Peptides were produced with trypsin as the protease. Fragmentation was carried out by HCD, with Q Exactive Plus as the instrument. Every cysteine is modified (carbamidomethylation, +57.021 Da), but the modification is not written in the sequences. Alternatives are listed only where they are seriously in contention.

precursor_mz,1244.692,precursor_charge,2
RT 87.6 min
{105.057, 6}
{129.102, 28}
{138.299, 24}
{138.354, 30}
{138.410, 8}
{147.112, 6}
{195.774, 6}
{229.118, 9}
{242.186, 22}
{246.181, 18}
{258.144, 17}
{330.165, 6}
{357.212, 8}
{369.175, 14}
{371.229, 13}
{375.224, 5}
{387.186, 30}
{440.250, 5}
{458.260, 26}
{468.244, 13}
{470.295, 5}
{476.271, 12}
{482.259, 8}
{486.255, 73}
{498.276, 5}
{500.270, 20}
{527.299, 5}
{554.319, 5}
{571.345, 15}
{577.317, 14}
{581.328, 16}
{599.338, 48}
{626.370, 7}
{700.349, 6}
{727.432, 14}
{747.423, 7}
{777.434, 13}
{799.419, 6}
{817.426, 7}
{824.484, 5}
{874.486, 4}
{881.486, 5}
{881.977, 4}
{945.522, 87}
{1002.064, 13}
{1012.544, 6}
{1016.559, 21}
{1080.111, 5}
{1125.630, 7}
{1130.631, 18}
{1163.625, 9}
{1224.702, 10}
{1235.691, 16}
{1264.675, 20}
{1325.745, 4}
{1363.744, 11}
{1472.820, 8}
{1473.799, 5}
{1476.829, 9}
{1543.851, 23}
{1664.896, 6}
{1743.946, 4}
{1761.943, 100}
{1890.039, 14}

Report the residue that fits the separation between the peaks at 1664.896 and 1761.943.
For a gap of 97.047, the match is proline (P), with residue mass 97.053.

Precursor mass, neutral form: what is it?
The m/z less the proton mass (1.00728), all multiplied by 2, is 2487.369 Da.

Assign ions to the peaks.
* 147.112 = y1
* 246.181 = y2
* 375.224 = y3
* 476.271 = y4
* 577.317 = y5
* 747.423 = y7
* 945.522 = y9
* 1016.559 = y10
* 1163.625 = y11
* 1264.675 = y12
* 1363.744 = y13
* 1476.829 = y14
* 1664.896 = y16
* 1761.943 = y17
* 1890.039 = y18
* 1002.064 = y19++
* 1080.111 = y21++
* 1130.631 = y22++
* 229.118 = b2
* 330.165 = b3
* 387.186 = b4
* 486.255 = b5
* 599.338 = b6
* 727.432 = b7
* 824.484 = b8
* 1012.544 = b10
* 1125.630 = b11
* 1224.702 = b12
* 1325.745 = b13
* 1472.820 = b14
* 1543.851 = b15
* 129.102 = y1-H2O
* 357.212 = y3-H2O
* 458.260 = y4-H2O
* 369.175 = b4-H2O
* 468.244 = b5-H2O
* 581.328 = b6-H2O
* 571.345 = a6
* 1235.691 = prec-H2O++
* 242.186 = internal IK
* 258.144 = internal TGV
* 371.229 = internal TGVI
* 498.276 = internal PGMLV

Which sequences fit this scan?
* VETGVIKPGMLVTFAPTGLTTEVK [0.99]

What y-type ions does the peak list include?
y1, y2, y3, y4, y5, y7, y9, y10, y11, y12, y13, y14, y16, y17, y18, y19, y21 and y22.

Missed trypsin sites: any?
No missed cleavages.

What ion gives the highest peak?
m/z 1761.943 corresponds to y17, i.e. the last 17 residues (PGMLVTFAPTGLTTEVK), charge 1+.